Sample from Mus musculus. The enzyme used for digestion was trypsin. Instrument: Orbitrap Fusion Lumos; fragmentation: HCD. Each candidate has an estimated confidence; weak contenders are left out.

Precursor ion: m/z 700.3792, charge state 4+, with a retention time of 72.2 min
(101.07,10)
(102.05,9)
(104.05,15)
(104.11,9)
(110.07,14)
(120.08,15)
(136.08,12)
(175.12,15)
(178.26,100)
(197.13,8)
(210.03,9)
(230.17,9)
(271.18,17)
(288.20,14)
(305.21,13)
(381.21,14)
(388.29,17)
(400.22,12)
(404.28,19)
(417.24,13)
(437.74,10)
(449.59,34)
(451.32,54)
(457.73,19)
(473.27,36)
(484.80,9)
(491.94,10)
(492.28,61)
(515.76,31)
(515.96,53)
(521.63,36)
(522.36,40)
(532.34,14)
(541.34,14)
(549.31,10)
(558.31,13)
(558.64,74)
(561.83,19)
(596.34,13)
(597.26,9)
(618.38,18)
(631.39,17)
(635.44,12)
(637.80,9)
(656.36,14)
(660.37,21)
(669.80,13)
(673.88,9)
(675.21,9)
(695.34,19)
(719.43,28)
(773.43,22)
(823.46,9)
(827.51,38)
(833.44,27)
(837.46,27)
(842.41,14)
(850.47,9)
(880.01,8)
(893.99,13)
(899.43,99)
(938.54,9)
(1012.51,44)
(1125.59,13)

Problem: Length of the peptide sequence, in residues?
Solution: 19 residues.

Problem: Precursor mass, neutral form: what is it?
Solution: From (m/z − 1.00728) × 4 we get 2797.488 Da.

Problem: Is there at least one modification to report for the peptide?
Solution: Yes; a TMTpro tag on the N-terminus and a TMTpro tag on K6.

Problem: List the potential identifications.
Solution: (+304.21)-VHEEDK(+304.21)AGAQLIGFYDEIR [99%]

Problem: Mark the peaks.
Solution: [(101.07, "Q immonium"), (102.05, "E immonium"), (110.07, "H immonium"), (120.08, "F immonium"), (136.08, "Y immonium"), (175.12, "y1"), (271.18, "b2++"), (288.20, "y2"), (305.21, "tag ion"), (400.22, "b4++"), (404.28, "b1"), (417.24, "y3"), (449.59, "b6+++"), (457.73, "b5++"), (473.27, "b7+++"), (492.28, "b8+++"), (515.96, "b9+++"), (541.34, "b2"), (558.64, "b10+++"), (596.34, "b11+++"), (673.88, "b6++"), (695.34, "y5"), (773.43, "b9++"), (837.46, "b10++"), (842.41, "y6"), (893.99, "b11++"), (899.43, "y7"), (1012.51, "y8"), (1125.59, "y9")]

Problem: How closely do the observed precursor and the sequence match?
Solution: The error is -0.7 ppm, given a calculated m/z of 700.3797.